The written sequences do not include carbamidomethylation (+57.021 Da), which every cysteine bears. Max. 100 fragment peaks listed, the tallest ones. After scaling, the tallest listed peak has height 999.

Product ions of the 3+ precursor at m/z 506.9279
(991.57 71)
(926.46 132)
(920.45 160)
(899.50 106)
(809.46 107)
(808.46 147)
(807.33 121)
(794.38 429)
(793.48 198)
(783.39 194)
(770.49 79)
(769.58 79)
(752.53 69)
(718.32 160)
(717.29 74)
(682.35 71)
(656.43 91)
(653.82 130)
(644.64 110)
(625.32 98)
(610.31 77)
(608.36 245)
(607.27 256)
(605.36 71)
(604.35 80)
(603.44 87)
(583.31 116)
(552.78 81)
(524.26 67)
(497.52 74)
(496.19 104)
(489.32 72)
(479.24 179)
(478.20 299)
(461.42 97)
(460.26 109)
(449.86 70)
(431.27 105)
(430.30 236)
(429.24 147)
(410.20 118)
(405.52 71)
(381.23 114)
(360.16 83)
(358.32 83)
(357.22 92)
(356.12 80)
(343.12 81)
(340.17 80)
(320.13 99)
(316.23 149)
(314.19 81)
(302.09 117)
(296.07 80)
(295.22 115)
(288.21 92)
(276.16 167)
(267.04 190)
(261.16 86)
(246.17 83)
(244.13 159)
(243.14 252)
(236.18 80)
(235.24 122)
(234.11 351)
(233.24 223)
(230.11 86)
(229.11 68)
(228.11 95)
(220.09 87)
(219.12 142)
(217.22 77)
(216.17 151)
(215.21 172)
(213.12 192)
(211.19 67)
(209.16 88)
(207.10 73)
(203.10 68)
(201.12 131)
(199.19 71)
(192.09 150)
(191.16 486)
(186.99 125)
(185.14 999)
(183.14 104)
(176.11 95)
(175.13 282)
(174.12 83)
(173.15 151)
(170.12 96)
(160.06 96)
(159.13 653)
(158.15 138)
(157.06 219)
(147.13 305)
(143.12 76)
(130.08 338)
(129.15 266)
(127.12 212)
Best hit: LVSDLAHTVSDFSK
Conf.: 0.99
Modifications: none
Chemical formula: C67H107N17O23
Mass error: -7.0 ppm
Intensity explained: 29%
Cleavages seen: 12 of 13
From protein: Delta-1-pyrroline-5-carboxylate synthase (AB1Y20_023547, A0AB34JH16)
Measured neutral mass: 1517.762 Da
Order not shown by the fragments: L1-V2
Peak labels: 129.15 y1-H2O, 130.08 y1-NH3, 147.13 y1, 185.14 a2, 191.16 y3++, 213.12 b2, 234.11 y2, 381.23 y3, 478.20 y4-H2O, 496.19 y4, 552.78 y10++, 583.31 y5, 610.31 y11++, 653.82 y12++, 682.35 y6, 783.39 y7, 920.45 y8, 991.57 y9

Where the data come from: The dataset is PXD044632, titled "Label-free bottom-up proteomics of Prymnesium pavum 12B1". Sample: Prymnesium parvum. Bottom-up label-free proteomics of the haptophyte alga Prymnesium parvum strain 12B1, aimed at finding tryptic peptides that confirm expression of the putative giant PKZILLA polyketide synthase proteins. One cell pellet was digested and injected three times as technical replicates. Sample details: strain: 12B1; material: lyophilized cell pellet; extract: tryptic peptides (urea/SDS lysate). Proteins were cut into peptides with trypsin. Acquisition details: instrument Orbitrap Fusion, fragmentation HCD. The fragment scans are low resolution (about ±0.5 m/z).